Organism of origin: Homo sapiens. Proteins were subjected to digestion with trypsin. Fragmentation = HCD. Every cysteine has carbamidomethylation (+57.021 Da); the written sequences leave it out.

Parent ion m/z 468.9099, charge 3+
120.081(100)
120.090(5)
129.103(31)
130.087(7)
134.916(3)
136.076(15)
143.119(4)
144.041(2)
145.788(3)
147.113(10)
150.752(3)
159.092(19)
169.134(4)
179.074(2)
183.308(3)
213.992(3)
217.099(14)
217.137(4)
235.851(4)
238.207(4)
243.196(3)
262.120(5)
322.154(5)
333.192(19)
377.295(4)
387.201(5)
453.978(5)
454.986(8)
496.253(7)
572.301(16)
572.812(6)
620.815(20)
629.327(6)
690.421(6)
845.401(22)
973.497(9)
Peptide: FNGIKWYYWK (prob. 99%)
Mods: none; Chemical formula: C73H93N15O14; Calculated mass: 1403.7026 Da; Precursor mass error: +3.7 ppm; Protein's organism: Homo sapiens; Observed mass: 1403.708 Da
Interpreted peaks: 120.081 = immonium F, 129.103 = y1-H2O, 845.401 = y5, 620.815 = y9-NH3++, 159.092 = immonium W, 333.192 = y2, 572.301 = y8++, 136.076 = immonium Y, 147.113 = y1, 973.497 = y6, 496.253 = y3, 130.087 = y1-NH3, 629.327 = y9++, 262.120 = b2